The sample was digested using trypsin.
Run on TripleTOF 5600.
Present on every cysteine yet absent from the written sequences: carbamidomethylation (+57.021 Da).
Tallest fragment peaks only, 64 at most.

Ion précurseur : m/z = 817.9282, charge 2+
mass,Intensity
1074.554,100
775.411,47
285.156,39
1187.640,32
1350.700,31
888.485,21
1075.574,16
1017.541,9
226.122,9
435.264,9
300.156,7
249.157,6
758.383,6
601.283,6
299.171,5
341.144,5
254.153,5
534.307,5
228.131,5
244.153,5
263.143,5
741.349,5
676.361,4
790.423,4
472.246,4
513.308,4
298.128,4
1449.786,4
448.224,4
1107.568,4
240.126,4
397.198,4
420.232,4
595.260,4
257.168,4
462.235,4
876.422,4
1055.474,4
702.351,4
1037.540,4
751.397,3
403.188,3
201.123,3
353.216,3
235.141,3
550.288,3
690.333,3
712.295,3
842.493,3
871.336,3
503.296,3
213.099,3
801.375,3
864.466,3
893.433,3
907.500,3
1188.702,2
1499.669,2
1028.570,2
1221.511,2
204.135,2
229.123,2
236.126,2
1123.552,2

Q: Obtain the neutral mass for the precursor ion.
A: Using (m/z − 1.00728) × 2, the mass is 1633.842 Da.

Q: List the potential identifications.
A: GQVYIGELPQDFLR
ID confidence: 0.99

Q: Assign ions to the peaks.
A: 1074.55 (y9), 775.41 (y6), 285.16 (b3), 1187.64 (y10), 1350.70 (y11), 888.49 (y7), 1017.54 (y8), 435.26 (y3), 300.16 (IGE internal), 758.38 (y6-NH3), 341.14 (PQD internal), 1449.79 (y12), 448.22 (b4), 550.29 (y4)

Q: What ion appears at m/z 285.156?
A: The peak at m/z 285.156 belongs to b3, i.e. the first 3 residues (GQV), charge 1+.

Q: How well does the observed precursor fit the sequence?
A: Calc. m/z 817.9305, error -2.8 ppm.